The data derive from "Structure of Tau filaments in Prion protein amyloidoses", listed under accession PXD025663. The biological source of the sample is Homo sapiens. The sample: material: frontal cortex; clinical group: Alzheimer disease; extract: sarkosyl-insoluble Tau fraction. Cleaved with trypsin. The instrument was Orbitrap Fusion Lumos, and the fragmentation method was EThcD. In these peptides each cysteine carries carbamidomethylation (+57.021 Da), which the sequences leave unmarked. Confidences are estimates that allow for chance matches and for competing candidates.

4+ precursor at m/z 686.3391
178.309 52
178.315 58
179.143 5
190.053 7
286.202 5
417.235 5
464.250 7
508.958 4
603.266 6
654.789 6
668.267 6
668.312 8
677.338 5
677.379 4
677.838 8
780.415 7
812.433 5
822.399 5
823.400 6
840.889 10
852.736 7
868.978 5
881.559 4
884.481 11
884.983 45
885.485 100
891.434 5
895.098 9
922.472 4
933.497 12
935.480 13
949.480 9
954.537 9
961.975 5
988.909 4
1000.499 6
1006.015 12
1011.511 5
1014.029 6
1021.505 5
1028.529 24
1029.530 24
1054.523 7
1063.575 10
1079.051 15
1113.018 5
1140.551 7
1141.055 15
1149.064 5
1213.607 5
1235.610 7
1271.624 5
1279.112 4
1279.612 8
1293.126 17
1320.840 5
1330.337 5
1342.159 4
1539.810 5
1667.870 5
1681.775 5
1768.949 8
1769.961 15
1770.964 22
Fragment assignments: 603.266 is y5+, 654.789 is y11++, 840.889 is z14++, 1054.523 is z18++, 1140.551 is z20++ +DG, 852.736 is z22+++ +FE, 464.250 is c4+, 822.399 is c8+, 935.480 is c9+ +L, 1063.575 is c10+ +K, 1667.870 is c15+, 949.480 is c17++ +TE, 1079.051 is c19++ +KM, 1235.610 is c22++ +SPE, 1293.126 is c23++ +D, 1681.775 is z14+H+, 1028.529 is b10-H2O+, 1029.530 is b10-NH3+, 1141.055 is z20++ iso1
Potential peptides:
* LGFEDGSVLKQFLSETEKMSPEDR (near certain)
Formula: C119H188N30O42S
Calculated mass: 2741.3218 Da
Intensity explained: 27%
Bond coverage: 12 of 23
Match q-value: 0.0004
Taxon: Homo sapiens
Measured neutral mass: 2741.327 Da